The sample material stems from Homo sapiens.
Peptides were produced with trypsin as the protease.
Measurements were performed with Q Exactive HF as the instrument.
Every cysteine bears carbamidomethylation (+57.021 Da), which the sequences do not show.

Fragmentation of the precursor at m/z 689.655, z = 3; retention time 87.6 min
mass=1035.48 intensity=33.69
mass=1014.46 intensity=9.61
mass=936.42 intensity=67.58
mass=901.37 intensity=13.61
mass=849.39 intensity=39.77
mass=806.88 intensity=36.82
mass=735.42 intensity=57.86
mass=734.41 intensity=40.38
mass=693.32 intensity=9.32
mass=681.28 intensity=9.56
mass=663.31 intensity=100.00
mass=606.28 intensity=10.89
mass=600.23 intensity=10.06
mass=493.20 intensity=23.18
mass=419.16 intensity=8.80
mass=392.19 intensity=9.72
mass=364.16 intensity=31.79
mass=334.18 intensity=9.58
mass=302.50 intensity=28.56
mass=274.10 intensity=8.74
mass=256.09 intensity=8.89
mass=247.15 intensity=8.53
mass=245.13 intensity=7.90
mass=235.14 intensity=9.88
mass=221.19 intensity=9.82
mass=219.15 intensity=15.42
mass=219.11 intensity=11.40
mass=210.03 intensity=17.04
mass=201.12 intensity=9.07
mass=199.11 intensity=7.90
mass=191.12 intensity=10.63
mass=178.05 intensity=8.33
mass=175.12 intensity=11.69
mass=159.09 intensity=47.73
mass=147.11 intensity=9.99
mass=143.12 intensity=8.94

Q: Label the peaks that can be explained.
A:
ion	m/z
y1 +K	147.11
y3 +CG	364.16
y4 +E	493.20
y5 +L	606.28
y6 +G	663.31
y7 +W	849.39
y8 +S	936.42
y9 +V	1035.48
b3 +DGT	274.10
b5 +YY	600.23
b3-H2O	256.09
b4-H2O	419.16
b6-H2O	681.28
b8-H2O	901.37
b9-H2O	1014.46
internal YGI	334.18
immonium W	159.09

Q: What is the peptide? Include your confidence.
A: DGTYYVYGIVSWGLECGK
Conf.: firm, 99%